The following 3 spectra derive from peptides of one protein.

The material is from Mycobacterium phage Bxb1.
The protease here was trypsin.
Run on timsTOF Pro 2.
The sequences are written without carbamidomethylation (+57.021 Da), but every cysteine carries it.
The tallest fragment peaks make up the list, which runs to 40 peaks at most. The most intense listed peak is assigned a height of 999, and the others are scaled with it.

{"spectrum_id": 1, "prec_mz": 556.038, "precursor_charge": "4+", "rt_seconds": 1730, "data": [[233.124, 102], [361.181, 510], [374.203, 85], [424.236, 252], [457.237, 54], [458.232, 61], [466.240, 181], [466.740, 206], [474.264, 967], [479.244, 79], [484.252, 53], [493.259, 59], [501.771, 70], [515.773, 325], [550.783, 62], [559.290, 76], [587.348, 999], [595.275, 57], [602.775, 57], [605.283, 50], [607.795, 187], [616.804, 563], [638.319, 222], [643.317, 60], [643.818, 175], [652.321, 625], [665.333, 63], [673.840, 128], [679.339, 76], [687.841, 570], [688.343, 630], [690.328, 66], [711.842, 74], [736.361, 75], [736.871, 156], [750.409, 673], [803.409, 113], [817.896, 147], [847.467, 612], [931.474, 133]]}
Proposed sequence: AKHSHEIQVSDAAPYIIGER
Posterior probability: 99%
Close rivals: -
What each peak is: 361.181 -> y3, 374.203 -> int PYI, 424.236 -> b4, 457.237 -> y4-NH3, 466.240 -> b8++, 466.740 -> b8++ iso1, 474.264 -> y4, 515.773 -> b9++, 550.783 -> b10-NH3++, 559.290 -> b10++, 587.348 -> y5, 607.795 -> b11-H2O++, 616.804 -> b11++, 643.317 -> b12-H2O++, 643.818 -> b12-NH3++, 652.321 -> b12++, 687.841 -> b13++, 688.343 -> b13++ iso1, 690.328 -> b6, 736.361 -> b14++, 750.409 -> y6, 803.409 -> b7, 817.896 -> b15++, 847.467 -> y7, 931.474 -> b8

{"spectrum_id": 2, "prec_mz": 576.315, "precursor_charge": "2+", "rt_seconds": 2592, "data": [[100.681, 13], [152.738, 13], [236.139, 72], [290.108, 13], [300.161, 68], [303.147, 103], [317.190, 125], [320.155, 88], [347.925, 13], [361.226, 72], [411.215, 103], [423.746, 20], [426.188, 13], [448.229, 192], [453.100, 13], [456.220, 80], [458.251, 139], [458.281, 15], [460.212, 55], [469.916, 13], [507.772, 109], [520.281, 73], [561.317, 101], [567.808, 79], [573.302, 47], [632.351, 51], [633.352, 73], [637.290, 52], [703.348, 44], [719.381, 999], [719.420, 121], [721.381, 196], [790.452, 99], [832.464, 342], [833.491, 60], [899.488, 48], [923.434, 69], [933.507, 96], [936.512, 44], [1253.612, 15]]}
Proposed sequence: AFTISAIMAAR
Posterior probability: 99%
Close rivals: -
What each peak is: 300.161 -> y3-NH3, 317.190 -> y3, 320.155 -> b3, 448.229 -> y4, 458.251 -> y9-H2O++, 520.281 -> b5, 561.317 -> y5, 567.808 -> prec-NH3++, 573.302 -> b6-H2O, 632.351 -> y6, 719.381 -> y7, 832.464 -> y8, 933.507 -> y9

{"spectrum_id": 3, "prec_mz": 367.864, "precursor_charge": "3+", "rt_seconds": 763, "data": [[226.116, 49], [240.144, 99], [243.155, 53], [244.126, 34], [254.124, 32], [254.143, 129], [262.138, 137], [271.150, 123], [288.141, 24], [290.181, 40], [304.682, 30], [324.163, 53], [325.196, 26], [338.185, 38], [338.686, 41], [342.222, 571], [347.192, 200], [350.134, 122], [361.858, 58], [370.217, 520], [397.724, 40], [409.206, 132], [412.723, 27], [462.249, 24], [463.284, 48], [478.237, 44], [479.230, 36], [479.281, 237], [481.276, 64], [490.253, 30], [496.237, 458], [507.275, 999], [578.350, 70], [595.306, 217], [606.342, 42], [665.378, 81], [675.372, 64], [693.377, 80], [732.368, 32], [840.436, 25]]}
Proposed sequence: RNVHVSFDK
Posterior probability: 99%
Close rivals: -
What each peak is: 243.155 -> a2, 244.126 -> y2-H2O, 254.124 -> b2-NH3, 254.143 -> b4++, 262.138 -> y2, 271.150 -> b2, 324.163 -> int HVS, 338.185 -> b6-H2O++, 342.222 -> a3, 347.192 -> b6++, 350.134 -> int SFD, 361.858 -> prec-H2O+++, 370.217 -> b3, 409.206 -> y3, 478.237 -> b8++, 479.281 -> a4, 490.253 -> b4-NH3, 496.237 -> y4, 507.275 -> b4, 578.350 -> a5, 595.306 -> y5, 606.342 -> b5, 665.378 -> a6, 675.372 -> b6-H2O, 693.377 -> b6, 732.368 -> y6, 840.436 -> b7

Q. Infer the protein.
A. Minor tail protein (25, Q9B096).

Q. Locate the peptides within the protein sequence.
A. RNVHVSFDK (92-100), AFTISAIMAAR (486-496), AKHSHEIQVSDAAPYIIGER (504-523).

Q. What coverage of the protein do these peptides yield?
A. 40 of the 600 residues, or 7%.